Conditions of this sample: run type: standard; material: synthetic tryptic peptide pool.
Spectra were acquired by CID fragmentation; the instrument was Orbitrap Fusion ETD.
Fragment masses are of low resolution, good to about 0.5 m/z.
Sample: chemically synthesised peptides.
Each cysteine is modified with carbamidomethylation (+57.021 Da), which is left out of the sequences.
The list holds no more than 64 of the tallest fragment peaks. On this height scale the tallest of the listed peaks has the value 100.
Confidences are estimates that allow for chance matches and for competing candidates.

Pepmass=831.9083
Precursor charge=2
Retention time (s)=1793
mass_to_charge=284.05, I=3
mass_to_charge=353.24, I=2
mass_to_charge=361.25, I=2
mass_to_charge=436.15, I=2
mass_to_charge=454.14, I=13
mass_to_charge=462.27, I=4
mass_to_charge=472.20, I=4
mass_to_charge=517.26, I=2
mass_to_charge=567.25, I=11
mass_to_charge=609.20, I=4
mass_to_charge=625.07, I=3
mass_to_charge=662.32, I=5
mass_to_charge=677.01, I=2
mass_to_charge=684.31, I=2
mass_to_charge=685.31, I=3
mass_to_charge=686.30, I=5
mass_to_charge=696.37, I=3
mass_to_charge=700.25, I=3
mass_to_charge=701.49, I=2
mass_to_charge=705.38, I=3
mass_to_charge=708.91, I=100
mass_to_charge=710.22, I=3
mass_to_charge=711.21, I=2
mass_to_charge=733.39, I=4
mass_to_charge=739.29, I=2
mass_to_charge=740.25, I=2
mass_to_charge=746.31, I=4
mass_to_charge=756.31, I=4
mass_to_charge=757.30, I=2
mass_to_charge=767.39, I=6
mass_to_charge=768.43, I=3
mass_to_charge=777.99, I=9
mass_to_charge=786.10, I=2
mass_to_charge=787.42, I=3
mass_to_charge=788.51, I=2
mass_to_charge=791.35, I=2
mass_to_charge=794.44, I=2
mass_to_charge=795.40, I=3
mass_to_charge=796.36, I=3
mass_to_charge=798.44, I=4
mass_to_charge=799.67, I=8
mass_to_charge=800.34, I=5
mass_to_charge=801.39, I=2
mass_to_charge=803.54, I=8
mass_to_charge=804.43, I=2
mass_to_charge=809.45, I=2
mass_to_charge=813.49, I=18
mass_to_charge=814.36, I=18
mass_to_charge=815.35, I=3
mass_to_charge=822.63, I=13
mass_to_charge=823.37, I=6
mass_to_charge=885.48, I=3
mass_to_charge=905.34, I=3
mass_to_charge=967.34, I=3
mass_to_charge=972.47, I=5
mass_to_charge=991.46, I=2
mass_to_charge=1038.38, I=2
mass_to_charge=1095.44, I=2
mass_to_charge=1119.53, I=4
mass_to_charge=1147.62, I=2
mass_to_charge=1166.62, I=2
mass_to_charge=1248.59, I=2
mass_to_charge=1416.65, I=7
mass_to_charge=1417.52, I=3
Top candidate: M[Oxidation]VPAEM[Oxidation]SSPALAAVEK 0.99
Mods: oxidation on M1 and oxidation on M6 | Elemental formula: C70H119N17O25S2 | Precursor mass error: +1.0 ppm | Matched intensity: 40% | Cleavages seen: 7 of 15 | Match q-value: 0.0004 | Neutral mass: 1661.802 Da | Order not fixed by the main ion series: M1-V2, P3-A4, P9-L11, A12-K16
Marked peaks:
- y5, 517.26
- y7-NH3, 684.31
- y14 2+, 708.91
- y8, 798.44
- prec-H2O 2+, 822.63
- y9, 885.48
- y10, 972.47
- y11, 1119.53
- y12, 1248.59
- y14, 1416.65
- y14 M+1, 1417.52